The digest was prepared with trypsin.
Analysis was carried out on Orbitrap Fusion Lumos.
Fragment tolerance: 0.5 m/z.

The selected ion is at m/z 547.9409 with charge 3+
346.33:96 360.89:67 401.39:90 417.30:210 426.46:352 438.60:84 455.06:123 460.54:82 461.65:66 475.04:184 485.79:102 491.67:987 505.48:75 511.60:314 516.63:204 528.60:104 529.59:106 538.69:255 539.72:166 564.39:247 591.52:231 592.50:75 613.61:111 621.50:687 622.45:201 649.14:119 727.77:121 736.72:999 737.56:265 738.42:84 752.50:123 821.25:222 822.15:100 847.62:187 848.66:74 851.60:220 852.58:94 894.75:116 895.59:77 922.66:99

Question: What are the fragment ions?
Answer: y3 +NGR (346.33); y4 +A (417.30); y5 +F (564.39); y6 +G (621.50); y7++ +V (360.89); y9++ +QA (460.54); y13++ (736.72); b7 (851.60); b7++ (426.46); b8 +A (922.66); b9++ +V (511.60); b11++ +GF (613.61); b12++ +A (649.14); y6 isotope (622.45); b7 isotope (852.58)

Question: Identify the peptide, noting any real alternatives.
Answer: GIPYEYQAVGFANGR
Confidence: 0.99
Also possible: none found